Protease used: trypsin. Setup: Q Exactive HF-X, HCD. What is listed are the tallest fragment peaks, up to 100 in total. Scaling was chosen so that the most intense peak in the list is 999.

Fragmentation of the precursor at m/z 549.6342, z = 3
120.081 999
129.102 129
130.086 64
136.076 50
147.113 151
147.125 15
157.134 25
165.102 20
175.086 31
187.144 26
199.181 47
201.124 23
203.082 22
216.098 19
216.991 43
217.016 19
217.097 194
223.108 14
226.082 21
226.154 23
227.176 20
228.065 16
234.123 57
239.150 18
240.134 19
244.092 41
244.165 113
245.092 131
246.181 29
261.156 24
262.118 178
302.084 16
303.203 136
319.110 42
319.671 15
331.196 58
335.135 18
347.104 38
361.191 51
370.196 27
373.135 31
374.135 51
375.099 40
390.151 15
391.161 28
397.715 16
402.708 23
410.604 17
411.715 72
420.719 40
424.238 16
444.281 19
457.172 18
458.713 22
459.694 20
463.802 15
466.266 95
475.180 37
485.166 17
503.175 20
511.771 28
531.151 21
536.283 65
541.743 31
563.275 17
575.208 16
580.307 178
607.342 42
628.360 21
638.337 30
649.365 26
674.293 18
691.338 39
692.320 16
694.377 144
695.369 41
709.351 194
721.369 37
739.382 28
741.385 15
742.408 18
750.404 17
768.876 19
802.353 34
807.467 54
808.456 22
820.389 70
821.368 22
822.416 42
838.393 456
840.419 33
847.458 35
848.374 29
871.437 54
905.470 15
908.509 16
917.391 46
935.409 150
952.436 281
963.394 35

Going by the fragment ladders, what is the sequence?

The neutral mass is 1645.881 Da for the 3+ precursor at m/z 549.6342.

Stepping through the y ions from the C-terminus, beginning from water plus a proton (19.018):
y1 147.113: +128.095 = K
y2 244.165: +97.052 = P
y3 331.196: +87.031 = S
y4 444.281: +113.085 = L/I
y5 607.342: +163.061 = Y
y6 694.377: +87.035 = S
y7 807.467: +113.090 = L/I
y8 908.509: +101.042 = T
Whole peptide (MH+) minus the last y ion: 738.38 = a stretch of undetermined residues

b fragments, read from the N-terminus, starting with one proton (1.007):
b? 638.337: +637.330 = a stretch of undetermined residues
b? 739.382: +101.045 = T

These steps get as far as <gap 637.330>TTLSYLSPK, leaving the gaps open. Leu and Ile weigh the same, so both are written L.

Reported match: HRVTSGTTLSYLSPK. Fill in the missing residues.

Gap 637.330 -> HRVTSG (637.330)
Calculated mass 1645.879 Da; observed 1645.881 Da.

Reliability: high, 99%
Assignments:
129.102 y(1)-H2O
130.086 y(1)-NH3
136.076 immonium Y
147.113 y(1)
226.154 y(2)-H2O
244.165 y(2)
319.671 b(6) 2+
331.196 y(3)
361.191 b(7)-H2O 2+
370.196 b(7) 2+
411.715 b(8)-H2O 2+
420.719 b(8) 2+
444.281 y(4)
511.771 b(10)-H2O 2+
607.342 y(5)
638.337 b(6)
694.377 y(6)
721.369 b(7)-H2O
739.382 b(7)
807.467 y(7)
822.416 b(8)-H2O
908.509 y(8)
Looks chimeric with: FNEENYGVK/2 at m/z 550.26, with y(2) 246.181, b(2) 262.118, y(3) 303.203, b(3) 391.161, y(4) 466.266, y(5) 580.307, y(6) 709.351, y(7) 838.393, y(8) 952.436